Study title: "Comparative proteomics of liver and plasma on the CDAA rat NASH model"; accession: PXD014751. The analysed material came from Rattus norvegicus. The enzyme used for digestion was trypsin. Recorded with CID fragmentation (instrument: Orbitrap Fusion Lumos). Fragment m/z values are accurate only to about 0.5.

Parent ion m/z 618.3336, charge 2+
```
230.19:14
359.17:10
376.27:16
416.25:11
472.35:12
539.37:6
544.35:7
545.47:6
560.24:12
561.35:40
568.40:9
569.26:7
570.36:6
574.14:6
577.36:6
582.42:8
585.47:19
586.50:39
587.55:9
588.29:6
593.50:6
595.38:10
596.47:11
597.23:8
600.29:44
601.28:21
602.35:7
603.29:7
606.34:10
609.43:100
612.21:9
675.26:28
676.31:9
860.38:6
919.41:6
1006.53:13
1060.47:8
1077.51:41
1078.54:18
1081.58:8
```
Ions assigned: y1+ 376.27, y3+ 561.35, y4+ 676.31, y6+ 919.41, b3+ 560.24, b4+ 675.26, b6+ 860.38, y1-NH3+ 359.17, y3-NH3+ 544.35, prec-H2O++ 609.43
ID: [TMT6plex]-SNEDNAK[TMT6plex]
Certainty: toss-up
Alternative assignments: [TMT6plex]-NSEDQGK[TMT6plex] - toss-up
Measured neutral mass: 1234.653 Da